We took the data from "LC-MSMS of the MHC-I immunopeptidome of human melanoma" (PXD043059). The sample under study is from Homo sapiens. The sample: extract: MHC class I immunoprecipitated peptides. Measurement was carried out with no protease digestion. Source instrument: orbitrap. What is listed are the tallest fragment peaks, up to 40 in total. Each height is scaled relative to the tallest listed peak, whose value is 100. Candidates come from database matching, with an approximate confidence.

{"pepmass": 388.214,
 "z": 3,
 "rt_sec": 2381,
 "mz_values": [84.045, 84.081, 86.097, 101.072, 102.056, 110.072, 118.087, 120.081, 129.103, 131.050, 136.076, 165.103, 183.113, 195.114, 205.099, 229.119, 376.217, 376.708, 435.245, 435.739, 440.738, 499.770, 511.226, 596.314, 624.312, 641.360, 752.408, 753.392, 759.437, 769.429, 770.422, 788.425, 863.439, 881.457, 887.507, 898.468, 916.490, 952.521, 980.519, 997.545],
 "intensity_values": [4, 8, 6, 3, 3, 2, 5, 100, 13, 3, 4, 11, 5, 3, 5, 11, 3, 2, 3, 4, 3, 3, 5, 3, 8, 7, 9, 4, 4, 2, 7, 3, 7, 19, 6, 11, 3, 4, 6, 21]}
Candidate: FQQDRIKEV 98%
Modifications: none; Molecular formula: C51H83N15O16; Matched intensity: 55%; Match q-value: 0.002; From protein: Ubiquitin-associated protein 1-like (UBAP1L, F5GYI3); Protein positions: 353-361
Fragment matches: 120.081 [immonium F]; 997.545 [y8-H2O]; 229.119 [y2-H2O]; 84.081 [immonium K-NH3]; 86.097 [immonium L/I]; 887.507 [y7]; 118.087 [y1]; 84.045 [immonium E-H2O]; 759.437 [y6]; 435.739 [y7-NH3(2+)]; 916.490 [b7]; 499.770 [y8-NH3(2+)]; 435.245 [y7-H2O(2+)]; 101.072 [immonium Q]; 102.056 [immonium E]